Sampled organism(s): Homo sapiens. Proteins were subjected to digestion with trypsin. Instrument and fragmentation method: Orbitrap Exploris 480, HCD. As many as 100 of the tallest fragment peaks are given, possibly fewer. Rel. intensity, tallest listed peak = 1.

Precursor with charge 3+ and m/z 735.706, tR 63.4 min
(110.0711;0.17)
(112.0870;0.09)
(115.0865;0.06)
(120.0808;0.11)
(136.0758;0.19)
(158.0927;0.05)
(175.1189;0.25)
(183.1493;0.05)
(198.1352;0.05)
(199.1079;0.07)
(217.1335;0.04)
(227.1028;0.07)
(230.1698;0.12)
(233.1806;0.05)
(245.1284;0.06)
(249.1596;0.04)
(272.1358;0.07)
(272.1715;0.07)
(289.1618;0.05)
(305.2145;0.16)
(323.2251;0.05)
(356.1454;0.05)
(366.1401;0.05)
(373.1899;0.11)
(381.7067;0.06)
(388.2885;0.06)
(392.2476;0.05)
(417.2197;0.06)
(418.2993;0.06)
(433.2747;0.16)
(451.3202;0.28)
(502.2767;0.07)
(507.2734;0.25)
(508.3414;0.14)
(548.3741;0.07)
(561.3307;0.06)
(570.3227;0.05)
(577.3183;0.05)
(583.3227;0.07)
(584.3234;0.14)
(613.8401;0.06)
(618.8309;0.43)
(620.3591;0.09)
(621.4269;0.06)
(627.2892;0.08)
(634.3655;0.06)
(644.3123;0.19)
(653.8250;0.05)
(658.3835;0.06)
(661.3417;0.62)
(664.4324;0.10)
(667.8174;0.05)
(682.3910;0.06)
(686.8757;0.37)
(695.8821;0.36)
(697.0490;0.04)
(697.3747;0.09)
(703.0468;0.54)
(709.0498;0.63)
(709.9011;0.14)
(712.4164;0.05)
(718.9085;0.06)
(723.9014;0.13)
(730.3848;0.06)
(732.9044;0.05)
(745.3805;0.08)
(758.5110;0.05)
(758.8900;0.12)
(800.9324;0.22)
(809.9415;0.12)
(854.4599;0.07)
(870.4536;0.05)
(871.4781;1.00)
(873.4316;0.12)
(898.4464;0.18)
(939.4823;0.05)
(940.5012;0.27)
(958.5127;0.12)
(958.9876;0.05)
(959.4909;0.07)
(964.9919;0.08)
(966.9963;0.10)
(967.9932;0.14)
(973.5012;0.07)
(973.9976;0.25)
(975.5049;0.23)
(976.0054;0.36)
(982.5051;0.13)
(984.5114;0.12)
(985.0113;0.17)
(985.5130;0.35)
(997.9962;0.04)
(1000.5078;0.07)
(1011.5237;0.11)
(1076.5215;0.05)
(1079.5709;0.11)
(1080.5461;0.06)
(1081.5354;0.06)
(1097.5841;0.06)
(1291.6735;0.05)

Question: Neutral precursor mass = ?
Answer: Using (m/z − 1.00728) × 3, the mass is 2204.096 Da.

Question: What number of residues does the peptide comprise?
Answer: 15 amino acid residues.

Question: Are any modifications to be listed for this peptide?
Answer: Yes. To be listed: a TMTpro tag on the N-terminus and phosphorylation on S8.

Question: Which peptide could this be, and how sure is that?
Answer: (tmtpro)-SDLDYIRS(ph)PLPFQNR
Estimated probability: 0.99

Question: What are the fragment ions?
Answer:
mz,ion
871.4781,y7
661.3417,y5
703.0468,prec-H3PO4 3+
618.8309,b8-H3PO4 2+
686.8757,y11-H3PO4 2+
940.5012,y8-H3PO4
175.1189,y1
507.2734,b2
800.9324,y13-H3PO4 2+
644.3123,y5-NH3
136.0758,imm(Y)
898.4464,b5
305.2145,tag ion
584.3234,b7 2+
723.9014,b10-H3PO4 2+
120.0808,imm(F)
373.1899,PFQ internal
1011.5237,b6
112.0870,imm(R-NH3)
620.3591,b3
272.1358,y2-NH3
854.4599,y7-NH3
959.4909,b13 2+ iso1
583.3227,PLPFQ internal
417.2197,y3
245.1284,PF internal
392.2476,b1
667.8174,b8 2+
289.1618,y2
158.0927,y1-NH3
870.4536,a5
958.9876,b13 2+
217.1335,PF-CO internal

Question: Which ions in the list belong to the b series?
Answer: b1, b2, b3, b5, b6, b7, b8 and b13.

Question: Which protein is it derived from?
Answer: A-kinase anchor protein 9 (AKAP9, Q99996), residues 3835 to 3849.

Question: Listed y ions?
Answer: y1, y2, y3, y5 and y7.